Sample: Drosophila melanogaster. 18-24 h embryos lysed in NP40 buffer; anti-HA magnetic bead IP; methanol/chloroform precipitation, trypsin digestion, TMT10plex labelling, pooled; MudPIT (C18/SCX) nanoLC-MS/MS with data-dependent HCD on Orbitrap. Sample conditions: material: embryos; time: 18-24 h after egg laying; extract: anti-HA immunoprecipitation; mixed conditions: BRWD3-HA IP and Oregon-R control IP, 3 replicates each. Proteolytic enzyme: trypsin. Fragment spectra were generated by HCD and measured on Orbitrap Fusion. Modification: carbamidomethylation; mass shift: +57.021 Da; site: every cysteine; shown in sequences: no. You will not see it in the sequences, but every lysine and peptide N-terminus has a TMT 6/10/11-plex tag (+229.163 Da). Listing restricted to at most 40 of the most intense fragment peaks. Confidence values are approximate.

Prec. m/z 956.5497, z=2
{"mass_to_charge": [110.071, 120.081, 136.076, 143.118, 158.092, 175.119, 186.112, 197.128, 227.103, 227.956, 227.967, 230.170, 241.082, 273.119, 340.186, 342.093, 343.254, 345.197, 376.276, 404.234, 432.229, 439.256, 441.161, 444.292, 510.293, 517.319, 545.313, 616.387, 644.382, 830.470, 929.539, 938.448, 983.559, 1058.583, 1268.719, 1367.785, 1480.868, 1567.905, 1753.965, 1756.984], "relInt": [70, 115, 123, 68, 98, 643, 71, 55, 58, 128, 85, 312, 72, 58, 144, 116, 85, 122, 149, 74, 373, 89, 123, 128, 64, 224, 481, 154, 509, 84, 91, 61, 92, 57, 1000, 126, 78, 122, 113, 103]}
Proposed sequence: DSLVPLEVAVSEGLVR (prob. 0.99)
Modifications: only the fixed ones
Monoisotopic mass: 1911.0880 Da
Share of listed intensity explained: 76%
Measured neutral mass: 1911.085 Da
Residues whose order the peaks leave open: P5-L6, A9-E12, G13-V15
Fragment matches: 175.12 is y1 | 444.29 is y4 | 830.47 is y8 | 929.54 is y9 | 1058.58 is y10 | 1268.72 is y12 | 1367.79 is y13 | 1480.87 is y14 | 1567.91 is y15 | 345.20 is b1 | 432.23 is b2 | 545.31 is b3 | 644.38 is b4 | 983.56 is b7 | 158.09 is y1-NH3 | 404.23 is a2 | 517.32 is a3 | 616.39 is a4 | 197.13 is int(VP) | 340.19 is int(PLE) | 439.26 is int(VPLE) | 510.29 is int(PLEVA) | 230.17 is tag ion